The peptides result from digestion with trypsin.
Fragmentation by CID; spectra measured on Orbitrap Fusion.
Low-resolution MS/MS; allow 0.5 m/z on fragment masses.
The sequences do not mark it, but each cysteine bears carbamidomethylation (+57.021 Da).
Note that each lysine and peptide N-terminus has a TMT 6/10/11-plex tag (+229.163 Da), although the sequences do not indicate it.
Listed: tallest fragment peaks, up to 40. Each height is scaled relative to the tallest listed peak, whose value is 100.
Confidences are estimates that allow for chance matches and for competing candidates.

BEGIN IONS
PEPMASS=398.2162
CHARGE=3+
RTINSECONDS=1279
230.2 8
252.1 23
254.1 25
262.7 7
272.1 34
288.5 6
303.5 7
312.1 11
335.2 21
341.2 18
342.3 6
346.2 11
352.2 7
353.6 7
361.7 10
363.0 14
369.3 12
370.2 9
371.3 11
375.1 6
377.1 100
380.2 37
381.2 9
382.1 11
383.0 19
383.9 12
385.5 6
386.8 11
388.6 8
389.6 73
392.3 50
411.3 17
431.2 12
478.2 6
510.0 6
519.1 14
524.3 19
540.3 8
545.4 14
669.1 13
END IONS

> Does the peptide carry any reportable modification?
Modified: yes (oxidation on M1).

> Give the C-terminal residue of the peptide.
Arginine, R.

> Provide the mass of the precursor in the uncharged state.
1191.627 Da; that is (m/z − 1.00728) times 3.

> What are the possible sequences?
M(ox)YELVHR (99%)

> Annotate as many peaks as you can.
y4++: 262.7
y2: 312.1
b1: 377.1
y3: 411.3
b6++: 510.0
y4: 524.3
b2: 540.3
b3: 669.1

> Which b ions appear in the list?
b1, b2, b3 and b6.